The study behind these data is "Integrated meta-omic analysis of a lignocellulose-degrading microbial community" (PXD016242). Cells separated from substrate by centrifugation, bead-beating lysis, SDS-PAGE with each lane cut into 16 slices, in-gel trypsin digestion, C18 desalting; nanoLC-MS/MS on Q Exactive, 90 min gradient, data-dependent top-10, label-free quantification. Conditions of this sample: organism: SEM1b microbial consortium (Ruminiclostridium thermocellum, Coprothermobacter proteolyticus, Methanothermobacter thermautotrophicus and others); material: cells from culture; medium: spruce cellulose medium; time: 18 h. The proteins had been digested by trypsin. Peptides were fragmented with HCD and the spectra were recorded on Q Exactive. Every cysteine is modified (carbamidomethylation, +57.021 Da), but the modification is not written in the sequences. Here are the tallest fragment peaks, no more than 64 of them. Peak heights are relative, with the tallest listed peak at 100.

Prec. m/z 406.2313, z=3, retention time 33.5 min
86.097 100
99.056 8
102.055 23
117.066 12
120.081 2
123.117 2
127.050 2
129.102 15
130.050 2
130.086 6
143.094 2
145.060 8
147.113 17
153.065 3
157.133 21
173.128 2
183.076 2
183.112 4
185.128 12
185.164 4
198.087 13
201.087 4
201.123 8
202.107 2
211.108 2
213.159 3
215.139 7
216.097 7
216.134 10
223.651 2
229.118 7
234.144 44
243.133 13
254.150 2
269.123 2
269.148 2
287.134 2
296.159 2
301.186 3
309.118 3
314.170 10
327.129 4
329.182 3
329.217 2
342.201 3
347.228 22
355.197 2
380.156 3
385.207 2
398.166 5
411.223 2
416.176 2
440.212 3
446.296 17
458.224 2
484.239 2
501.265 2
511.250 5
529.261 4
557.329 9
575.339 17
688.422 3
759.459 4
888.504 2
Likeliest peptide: GSALEALEVLSK
Confidence: 0.99
Theoretical neutral mass: 1215.6711 Da
Mass error: +0.8 ppm
Explained intensity: 90%
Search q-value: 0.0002
Source protein: Elongation factor Tu (tuf, B5Y989)
Location: 173-184
Organism: Coprothermobacter proteolyticus
Observed mass: 1215.672 Da
Order not shown by the fragments: G1-S2
Fragment annotation:
86.097 100 imm L/I
99.056 8 ?
102.055 23 imm E
117.066 12 a2
120.081 2 ?
123.117 2 ?
127.050 2 b2-H2O
129.102 15 y1-H2O
130.050 2 ?
130.086 6 y1-NH3
143.094 2 ?
145.060 8 b2
147.113 17 y1
153.065 3 ?
157.133 21 AL-CO internal
173.128 2 LS-CO internal
183.076 2 EA-H2O internal
183.112 4 LS-H2O internal
185.128 12 AL internal
185.164 4 VL-CO internal
198.087 13 b3-H2O
201.087 4 EA internal
201.123 8 LS internal
202.107 2 ?
211.108 2 EV-H2O internal
213.159 3 VL internal
215.139 7 y4-NH3++
216.097 7 b3
216.134 10 y2-H2O
223.651 2 y4++
229.118 7 EV internal
234.144 44 y2
243.133 13 LE internal
254.150 2 ?
269.123 2 ?
269.148 2 ?
287.134 2 ?
296.159 2 ALE-H2O internal
301.186 3 a4
309.118 3 ?
314.170 10 ALE internal
327.129 4 ?
329.182 3 b4
329.217 2 y3-H2O
342.201 3 LEV internal
347.228 22 y3
355.197 2 ?
380.156 3 ?
385.207 2 ALEA internal
398.166 5 ?
411.223 2 ?
416.176 2 ?
440.212 3 b5-H2O
446.296 17 y4
458.224 2 b5
484.239 2 ?
501.265 2 a6
511.250 5 b6-H2O
529.261 4 b6
557.329 9 y5-H2O
575.339 17 y5
688.422 3 y6
759.459 4 y7
888.504 2 y8